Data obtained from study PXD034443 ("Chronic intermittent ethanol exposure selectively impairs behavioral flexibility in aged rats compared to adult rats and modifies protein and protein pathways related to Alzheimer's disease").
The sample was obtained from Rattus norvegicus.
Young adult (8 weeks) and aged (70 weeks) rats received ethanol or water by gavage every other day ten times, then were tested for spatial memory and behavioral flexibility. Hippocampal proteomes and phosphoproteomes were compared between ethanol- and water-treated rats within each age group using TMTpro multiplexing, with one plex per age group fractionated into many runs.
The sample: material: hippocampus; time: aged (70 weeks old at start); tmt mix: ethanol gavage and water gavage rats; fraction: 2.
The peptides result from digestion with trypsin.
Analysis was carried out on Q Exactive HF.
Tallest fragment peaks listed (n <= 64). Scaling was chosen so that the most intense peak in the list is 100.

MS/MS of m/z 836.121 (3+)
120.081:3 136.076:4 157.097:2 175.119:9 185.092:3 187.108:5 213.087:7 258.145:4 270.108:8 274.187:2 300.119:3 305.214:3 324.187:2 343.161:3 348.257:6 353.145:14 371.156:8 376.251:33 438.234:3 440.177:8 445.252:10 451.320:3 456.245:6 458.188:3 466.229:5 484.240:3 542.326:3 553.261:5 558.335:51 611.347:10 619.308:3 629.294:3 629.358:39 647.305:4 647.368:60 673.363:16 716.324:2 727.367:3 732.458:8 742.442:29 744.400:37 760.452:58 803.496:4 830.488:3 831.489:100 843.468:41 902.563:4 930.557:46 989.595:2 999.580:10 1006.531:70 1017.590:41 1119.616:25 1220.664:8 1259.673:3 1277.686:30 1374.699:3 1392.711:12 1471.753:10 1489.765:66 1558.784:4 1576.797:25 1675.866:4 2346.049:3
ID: (+304.21)-APSSLAVSPDGTLYVADLGNVR
Probability: 0.99
Modifications: a TMTpro tag on the N-terminus; Molecular formula: C104[13C]7H181N27[15N]2O36; Monoisotopic mass: 2505.3400 Da; Explained intensity: 93%; Backbone bonds with an ion: 18 of 21; Observed mass: 2505.341 Da
Ion assignments:
175.12: y1
274.19: y2
445.25: y4
558.34: y5
673.36: y6
744.40: y7
843.47: y8
1006.53: y9
1119.62: y10
1220.66: y11
1277.69: y12
1392.71: y13
1489.77: y14
1576.80: y15
1675.87: y16
376.25: b1
647.37: b4
760.45: b5
831.49: b6
930.56: b7
1017.59: b8
727.37: y7-NH3
1259.67: y12-H2O
1374.70: y13-H2O
1471.75: y14-H2O
1558.78: y15-H2O
542.33: b3-H2O
629.36: b4-H2O
742.44: b5-H2O
999.58: b8-H2O
348.26: a1
732.46: a5
803.50: a6
902.56: a7
989.60: a8
157.10: internal PS-CO
185.09: internal PS
187.11: internal VS
213.09: internal PD
258.15: internal AVS
270.11: internal PDG
300.12: internal SPD
371.16: internal PDGT
456.25: internal PSSLA
484.24: internal PDGTL
647.31: internal PDGTLY
136.08: immonium Y
305.21: intact tag